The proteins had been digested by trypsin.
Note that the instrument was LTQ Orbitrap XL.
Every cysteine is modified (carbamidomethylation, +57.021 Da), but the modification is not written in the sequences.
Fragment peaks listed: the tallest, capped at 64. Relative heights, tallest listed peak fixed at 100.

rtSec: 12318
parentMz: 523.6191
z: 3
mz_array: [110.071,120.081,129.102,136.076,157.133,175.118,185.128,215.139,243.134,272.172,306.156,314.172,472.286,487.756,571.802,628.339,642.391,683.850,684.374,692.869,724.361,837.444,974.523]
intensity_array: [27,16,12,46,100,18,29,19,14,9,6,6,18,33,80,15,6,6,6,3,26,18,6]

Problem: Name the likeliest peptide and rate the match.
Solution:
1. ALELPAHLSDLFSR, 99%

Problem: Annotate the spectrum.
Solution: 175.118: y1; 724.361: y6; 837.444: y7; 487.756: y8^2+; 571.802: y10^2+; 628.339: y11^2+; 692.869: y12^2+; 185.128: b2; 314.172: b3; 157.133: a2; 215.139: LE-28 internal; 243.134: LE internal; 306.156: PAH internal; 110.071: H immonium; 120.081: F immonium

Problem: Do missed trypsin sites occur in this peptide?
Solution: It has none.

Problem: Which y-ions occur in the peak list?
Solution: y1, y6, y7, y8, y10, y11 and y12.

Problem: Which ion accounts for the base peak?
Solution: m/z 157.133 is due to a2, that is, the first 2 residues (AL), charge 1+, minus CO.